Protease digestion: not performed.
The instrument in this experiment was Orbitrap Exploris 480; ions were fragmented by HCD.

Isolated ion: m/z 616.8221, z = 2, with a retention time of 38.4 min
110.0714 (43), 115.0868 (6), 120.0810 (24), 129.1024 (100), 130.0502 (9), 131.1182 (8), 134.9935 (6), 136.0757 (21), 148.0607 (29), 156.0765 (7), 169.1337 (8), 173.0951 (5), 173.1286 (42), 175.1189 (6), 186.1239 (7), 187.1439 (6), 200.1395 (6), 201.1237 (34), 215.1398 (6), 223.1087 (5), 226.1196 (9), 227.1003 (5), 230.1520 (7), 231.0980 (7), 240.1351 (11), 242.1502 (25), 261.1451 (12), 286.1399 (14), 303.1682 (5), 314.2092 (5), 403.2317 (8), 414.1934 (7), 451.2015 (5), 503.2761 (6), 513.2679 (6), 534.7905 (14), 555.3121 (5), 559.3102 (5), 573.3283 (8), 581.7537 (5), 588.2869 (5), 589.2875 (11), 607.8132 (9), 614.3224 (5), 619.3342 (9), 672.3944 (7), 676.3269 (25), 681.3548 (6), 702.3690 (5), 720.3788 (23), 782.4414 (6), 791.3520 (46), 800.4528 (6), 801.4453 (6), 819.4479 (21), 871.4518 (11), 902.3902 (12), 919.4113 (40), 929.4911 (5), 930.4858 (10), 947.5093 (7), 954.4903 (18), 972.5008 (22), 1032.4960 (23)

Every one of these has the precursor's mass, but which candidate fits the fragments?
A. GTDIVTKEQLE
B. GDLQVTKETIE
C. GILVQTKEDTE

Option B: GDLQVTKETIE. b and y ions matched: 3 for A, 10 for B and 1 for C.

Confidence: very strong
Annotated peaks:
148.06: y1+
720.38: y6+
972.50: b9+
819.45: y7+
954.49: b9-H2O+
286.14: b3+
261.15: y2+
871.45: b8+
930.49: y8-NH3+
607.81: precursor-H2O++
130.05: y1-H2O+
619.33: y5+
947.51: y8+
513.27: b5+
929.49: y8-H2O+
702.37: y6-H2O+
Probably co-isolated: SLLQDSGEVRE (2+), giving b2+ 201.12, b3+ 314.21, y3+ 403.23, y6+ 676.33, y7+ 791.35, y8+ 919.41, y9+ 1032.50